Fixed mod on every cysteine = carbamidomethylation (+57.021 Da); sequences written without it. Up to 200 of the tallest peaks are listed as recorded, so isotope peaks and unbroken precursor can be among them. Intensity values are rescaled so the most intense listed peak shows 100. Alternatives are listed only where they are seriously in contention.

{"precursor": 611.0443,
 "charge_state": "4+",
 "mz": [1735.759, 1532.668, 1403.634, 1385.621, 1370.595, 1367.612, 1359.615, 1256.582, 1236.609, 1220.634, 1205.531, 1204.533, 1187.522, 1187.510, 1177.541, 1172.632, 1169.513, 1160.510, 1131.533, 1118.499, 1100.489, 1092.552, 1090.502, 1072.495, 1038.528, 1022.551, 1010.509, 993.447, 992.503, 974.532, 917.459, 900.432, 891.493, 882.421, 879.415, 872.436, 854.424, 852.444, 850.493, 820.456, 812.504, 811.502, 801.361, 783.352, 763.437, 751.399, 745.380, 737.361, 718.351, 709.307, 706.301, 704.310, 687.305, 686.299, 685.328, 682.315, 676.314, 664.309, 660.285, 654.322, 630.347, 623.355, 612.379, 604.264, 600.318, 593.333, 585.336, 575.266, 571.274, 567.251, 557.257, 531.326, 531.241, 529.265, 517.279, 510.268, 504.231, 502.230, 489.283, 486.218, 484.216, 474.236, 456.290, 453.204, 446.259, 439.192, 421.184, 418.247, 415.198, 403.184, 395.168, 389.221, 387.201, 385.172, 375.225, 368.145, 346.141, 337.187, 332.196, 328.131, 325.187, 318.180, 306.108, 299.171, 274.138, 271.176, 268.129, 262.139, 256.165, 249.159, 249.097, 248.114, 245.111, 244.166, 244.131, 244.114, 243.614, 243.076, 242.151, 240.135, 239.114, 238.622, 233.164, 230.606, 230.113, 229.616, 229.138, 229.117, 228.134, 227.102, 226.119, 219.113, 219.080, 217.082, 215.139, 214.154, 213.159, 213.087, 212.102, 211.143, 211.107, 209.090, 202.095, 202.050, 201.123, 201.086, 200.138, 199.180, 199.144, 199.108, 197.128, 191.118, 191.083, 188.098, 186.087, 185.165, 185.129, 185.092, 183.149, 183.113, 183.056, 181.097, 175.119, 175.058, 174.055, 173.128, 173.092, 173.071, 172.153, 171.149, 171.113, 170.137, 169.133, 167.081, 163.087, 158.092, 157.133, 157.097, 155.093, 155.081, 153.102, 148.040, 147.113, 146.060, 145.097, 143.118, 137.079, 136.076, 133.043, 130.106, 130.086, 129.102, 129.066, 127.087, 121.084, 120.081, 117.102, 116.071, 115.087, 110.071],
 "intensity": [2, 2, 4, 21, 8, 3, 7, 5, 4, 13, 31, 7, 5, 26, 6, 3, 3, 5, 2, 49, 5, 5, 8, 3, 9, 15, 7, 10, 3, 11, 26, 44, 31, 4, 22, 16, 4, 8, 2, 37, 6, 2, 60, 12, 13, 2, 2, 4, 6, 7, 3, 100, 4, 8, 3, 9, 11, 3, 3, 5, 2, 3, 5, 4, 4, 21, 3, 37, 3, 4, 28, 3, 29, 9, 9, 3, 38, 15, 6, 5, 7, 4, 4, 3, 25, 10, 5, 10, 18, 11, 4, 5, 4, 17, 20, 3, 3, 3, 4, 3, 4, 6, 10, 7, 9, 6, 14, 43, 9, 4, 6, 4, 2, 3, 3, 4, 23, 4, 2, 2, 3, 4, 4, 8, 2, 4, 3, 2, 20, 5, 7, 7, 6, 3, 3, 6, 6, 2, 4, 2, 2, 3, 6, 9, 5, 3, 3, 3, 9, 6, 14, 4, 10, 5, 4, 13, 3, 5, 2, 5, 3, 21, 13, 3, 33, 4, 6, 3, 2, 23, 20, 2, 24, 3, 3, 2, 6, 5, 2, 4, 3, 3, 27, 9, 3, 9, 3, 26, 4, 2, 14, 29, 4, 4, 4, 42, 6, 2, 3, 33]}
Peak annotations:
  147.113 y1 +K
  262.139 y2 +D
  375.225 y3 +I
  446.259 y4 +A
  593.333 y5 +F
  763.437 y7 +GL
  820.456 y8 +G
  891.493 y9 +A
  1038.528 y10 +M[Oxidation]
  403.184 b3 +HQH
  202.095 b3++
  504.231 b4 +T
  575.266 b5 +A
  704.310 b6 +E
  801.361 b7 +P
  900.432 b8 +V
  1118.499 b9 +W[Dioxidation]
  1205.531 b10 +S
  1403.634 b12 +PT
  1735.759 b16
  129.102 y1-H2O
  130.086 y1-NH3
  244.131 y2-H2O
  245.111 y2-NH3
  974.532 y10-CH4SO
  1172.632 y12-CH4SO
  248.114 b2-H2O
  249.097 b2-NH3
  385.172 b3-H2O
  486.218 b4-H2O
  243.614 b4-H2O++
  557.257 b5-H2O
  686.299 b6-H2O
  783.352 b7-H2O
  882.421 b8-H2O
  1100.489 b9-H2O
  1187.522 b10-H2O
  1385.621 b12-H2O
  1532.668 b13-H2O
  676.314 a6
  872.436 a8
  1090.502 a9
  1177.541 a10
  129.066 internal-AG
  143.118 internal-GL-CO
  145.097 internal-TA-CO
  155.081 internal-TA-H2O
  157.097 internal-SP-CO
  157.133 internal-AI-CO
  167.081 internal-SP-H2O
  169.133 internal-PV-CO
  171.113 internal-GL
  173.092 internal-TA
  181.097 internal-PT-H2O
  185.092 internal-SP
  185.129 internal-AI
  186.087 internal-AGG
  191.083 internal-M[Oxidation]A-CO
  191.118 internal-FA-CO
  197.128 internal-PV
  199.108 internal-PT
  201.086 internal-AE
  201.123 internal-ID-CO
  209.090 internal-EP-H2O
  219.080 internal-M[Oxidation]A
  219.113 internal-FA
  227.102 internal-EP
  228.134 internal-GGL
  229.117 internal-ID
  239.114 internal-HT
  299.171 internal-AGGL
  306.108 internal-W[Dioxidation]S
  318.180 internal-GLF
  328.131 internal-PTM[Oxidation]-H2O
  332.196 internal-LFA
  346.141 internal-PTM[Oxidation]
  389.221 internal-GLFA
  415.198 internal-PVW[Dioxidation]
  439.192 internal-HTAE
  502.230 internal-PVW[Dioxidation]S
  110.071 H immonium
  120.081 F immonium
  121.084 F immonium isotope
  130.106 y1-H2O isotope
  170.137 internal-PV-CO isotope
  229.138 internal-GGL isotope
  244.114 b4-H2O++ isotope
  687.305 b6-H2O isotope
Match: HQHTAEPVW[Dioxidation]SPTM[Oxidation]AGGLFAIDK
Estimated probability: 90%
Modified residues: dioxidation on W9 and oxidation on M13; Elemental formula: C108H161N29O34S; Mass error: -0.0 ppm; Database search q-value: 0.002; Measured neutral mass: 2440.148 Da; Residues the ladder does not order: H1-H3, P11-T12

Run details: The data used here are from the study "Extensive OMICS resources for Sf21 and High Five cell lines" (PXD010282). Organisms in this study: Spodoptera frugiperda and Trichoplusia ni. Experimental condition: strain: Sf21; material: cells; extract: tryptic peptides, high pH reversed-phase prefractionated; method: MaxQuant Andromeda peak list, HCD FTMS. The enzyme used for digestion was trypsin. Note that fragments of known charge are reported as if singly charged.